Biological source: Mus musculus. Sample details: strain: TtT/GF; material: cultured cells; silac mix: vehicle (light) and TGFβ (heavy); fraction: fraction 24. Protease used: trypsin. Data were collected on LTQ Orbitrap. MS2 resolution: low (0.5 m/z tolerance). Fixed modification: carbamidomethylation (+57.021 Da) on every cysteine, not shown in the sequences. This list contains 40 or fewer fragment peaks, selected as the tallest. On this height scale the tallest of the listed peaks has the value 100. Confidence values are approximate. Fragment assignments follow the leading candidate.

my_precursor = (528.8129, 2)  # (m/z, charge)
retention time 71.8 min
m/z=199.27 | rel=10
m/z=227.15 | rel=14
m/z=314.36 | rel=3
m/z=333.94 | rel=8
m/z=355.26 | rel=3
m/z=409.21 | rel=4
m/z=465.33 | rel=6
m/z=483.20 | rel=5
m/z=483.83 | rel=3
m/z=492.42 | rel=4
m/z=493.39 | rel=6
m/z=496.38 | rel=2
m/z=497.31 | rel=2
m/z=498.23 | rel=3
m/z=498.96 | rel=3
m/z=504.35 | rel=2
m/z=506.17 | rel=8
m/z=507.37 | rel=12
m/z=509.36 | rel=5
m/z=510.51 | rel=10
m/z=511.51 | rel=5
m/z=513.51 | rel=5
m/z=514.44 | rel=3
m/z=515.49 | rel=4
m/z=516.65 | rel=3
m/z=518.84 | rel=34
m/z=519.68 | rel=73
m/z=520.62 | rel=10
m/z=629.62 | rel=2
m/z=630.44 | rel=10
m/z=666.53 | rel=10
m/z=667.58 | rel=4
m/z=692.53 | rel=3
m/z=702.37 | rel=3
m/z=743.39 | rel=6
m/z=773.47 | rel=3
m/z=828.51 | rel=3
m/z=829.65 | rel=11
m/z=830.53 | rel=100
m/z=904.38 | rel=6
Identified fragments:
355.26: y3 +AMK[Label:13C(6)]
483.20: y4 +Q
630.44: y5 +F
743.39: y6 +L
830.53: y7 +S
227.15: b2 +LI
314.36: b3 +S
702.37: b6 +LFQ
773.47: b7 +A
904.38: b8 +M
409.21: b4-H2O
199.27: a2
519.68: p-H2O²⁺
Putative IDs:
#1 LISLFQAMK[Label:13C(6)], 99%
Molecular formula: C43[13C]6H83N11O12S | Monoisotopic mass: 1055.6145 Da | Mass error: -3.0 ppm | Share of listed intensity explained: 58% | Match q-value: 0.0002 | Source protein: Plectin (Plec, Q9QXS1) | Position in protein: 4166-4174 | Protein's organism: Mus musculus | Observed mass: 1055.611 Da